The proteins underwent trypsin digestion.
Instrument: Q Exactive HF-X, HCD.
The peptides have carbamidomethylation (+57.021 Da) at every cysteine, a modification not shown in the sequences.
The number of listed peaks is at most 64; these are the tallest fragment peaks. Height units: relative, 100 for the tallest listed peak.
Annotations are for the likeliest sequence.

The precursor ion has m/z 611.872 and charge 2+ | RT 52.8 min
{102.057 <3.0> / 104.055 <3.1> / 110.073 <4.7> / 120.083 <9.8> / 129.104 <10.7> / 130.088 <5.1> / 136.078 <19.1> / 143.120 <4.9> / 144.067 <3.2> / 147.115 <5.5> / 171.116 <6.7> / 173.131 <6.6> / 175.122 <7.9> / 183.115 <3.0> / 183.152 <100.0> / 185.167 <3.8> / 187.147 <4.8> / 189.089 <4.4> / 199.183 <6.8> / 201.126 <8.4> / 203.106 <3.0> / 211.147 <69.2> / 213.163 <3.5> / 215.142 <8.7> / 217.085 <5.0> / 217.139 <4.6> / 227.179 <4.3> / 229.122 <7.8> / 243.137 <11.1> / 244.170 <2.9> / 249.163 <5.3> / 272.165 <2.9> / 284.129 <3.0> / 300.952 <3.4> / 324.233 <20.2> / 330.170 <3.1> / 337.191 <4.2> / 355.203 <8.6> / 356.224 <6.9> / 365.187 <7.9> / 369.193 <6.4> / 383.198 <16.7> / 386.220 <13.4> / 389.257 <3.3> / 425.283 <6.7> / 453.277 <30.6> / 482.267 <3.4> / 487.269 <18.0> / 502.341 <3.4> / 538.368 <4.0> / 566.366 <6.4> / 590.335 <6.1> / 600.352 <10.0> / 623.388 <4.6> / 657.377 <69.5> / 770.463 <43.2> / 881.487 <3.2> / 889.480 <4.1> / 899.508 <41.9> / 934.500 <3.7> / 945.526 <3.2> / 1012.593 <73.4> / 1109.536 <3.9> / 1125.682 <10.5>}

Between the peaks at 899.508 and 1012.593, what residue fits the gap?
Gap 113.085: leucine or isoleucine (L/I), residue mass 113.084.

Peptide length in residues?
A total of 11 residues.

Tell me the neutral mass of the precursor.
1221.729 Da [(m/z − 1.00728) × 2].

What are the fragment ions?
175.122 → y(1)+
386.220 → y(3)+
487.269 → y(4)+
600.352 → y(5)+
657.377 → y(6)+
770.463 → y(7)+
899.508 → y(8)+
1012.593 → y(9)+
1125.682 → y(10)+
211.147 → b(2)+
324.233 → b(3)+
453.277 → b(4)+
566.366 → b(5)+
623.388 → b(6)+
369.193 → y(3)-NH3+
183.152 → a(2)+
425.283 → a(4)+
538.368 → a(5)+
143.120 → internal-LG-CO
171.116 → internal-LG
187.147 → internal-IT-CO
199.183 → internal-IL-CO
215.142 → internal-IT
227.179 → internal-IL
243.137 → internal-LE
272.165 → internal-GIT
356.224 → internal-ILE
102.057 → immonium E

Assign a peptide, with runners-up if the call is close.
PILELGITPNR [high]